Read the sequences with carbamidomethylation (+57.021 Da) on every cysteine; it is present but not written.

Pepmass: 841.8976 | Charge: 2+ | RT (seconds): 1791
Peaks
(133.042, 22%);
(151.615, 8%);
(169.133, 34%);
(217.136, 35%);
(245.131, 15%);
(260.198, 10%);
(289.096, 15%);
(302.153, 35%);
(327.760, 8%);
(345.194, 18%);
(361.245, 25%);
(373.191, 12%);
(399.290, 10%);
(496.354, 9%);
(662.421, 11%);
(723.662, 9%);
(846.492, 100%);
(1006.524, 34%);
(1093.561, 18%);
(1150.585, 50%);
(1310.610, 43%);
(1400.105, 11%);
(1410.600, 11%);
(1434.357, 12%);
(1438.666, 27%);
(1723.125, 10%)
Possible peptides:
1. LMGACGSCPSSTITLK 99%
Formula: C68H119N19O24S3
Calculated mass: 1681.7837 Da
Precursor mass error: -1.8 ppm
Matched intensity: 78%
Bond coverage: 9 of 15
Observed mass: 1681.781 Da
Ion assignments:
260.198,y2
361.245,y3
846.492,y8
1006.524,y9
1093.561,y10
1150.585,y11
1310.610,y12
1438.666,y14
245.131,b2
302.153,b3
373.191,b4
217.136,a2
345.194,a4
289.096,internal-GAC
133.042,imm(C(cam))

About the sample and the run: The digesting enzyme was trypsin. Fragmentation by HCD; spectra measured on Q Exactive HF.